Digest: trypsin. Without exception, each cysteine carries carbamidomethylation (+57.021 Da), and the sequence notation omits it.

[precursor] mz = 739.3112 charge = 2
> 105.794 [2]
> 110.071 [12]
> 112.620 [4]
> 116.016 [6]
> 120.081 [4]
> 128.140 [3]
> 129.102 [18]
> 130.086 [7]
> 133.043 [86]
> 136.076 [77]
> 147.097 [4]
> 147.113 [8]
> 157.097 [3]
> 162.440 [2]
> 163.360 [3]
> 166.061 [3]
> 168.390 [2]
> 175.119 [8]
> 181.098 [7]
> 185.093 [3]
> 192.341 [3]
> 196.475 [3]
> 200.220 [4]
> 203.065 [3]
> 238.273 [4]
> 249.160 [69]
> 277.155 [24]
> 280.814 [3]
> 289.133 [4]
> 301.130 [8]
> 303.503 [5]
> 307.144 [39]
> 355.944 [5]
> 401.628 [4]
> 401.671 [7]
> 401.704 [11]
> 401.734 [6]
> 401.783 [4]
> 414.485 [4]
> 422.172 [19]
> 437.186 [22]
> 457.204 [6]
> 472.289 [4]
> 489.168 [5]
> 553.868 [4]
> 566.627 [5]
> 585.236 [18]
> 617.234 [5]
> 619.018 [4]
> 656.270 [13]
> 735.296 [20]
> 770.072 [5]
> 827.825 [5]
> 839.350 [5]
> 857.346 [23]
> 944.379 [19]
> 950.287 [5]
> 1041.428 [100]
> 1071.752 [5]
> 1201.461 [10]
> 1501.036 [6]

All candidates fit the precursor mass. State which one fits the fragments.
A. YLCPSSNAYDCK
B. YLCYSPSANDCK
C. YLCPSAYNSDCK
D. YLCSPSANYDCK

A, sequence YLCPSSNAYDCK. Matched b and y ions by option: 11 for A, 7 for B, 9 for C and 9 for D.

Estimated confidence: very strong, 99%
Fragment annotation:
* 147.113 = y1
* 307.144 = y2
* 422.172 = y3
* 585.236 = y4
* 656.270 = y5
* 857.346 = y7
* 944.379 = y8
* 1041.428 = y9
* 1201.461 = y10
* 277.155 = b2
* 437.186 = b3
* 129.102 = y1-H2O
* 130.086 = y1-NH3
* 289.133 = y2-H2O
* 249.160 = a2
* 157.097 = int. PS-CO
* 185.093 = int. PS
* 457.204 = int. PSSNA
* 133.043 = immonium C(cam)
* 136.076 = immonium Y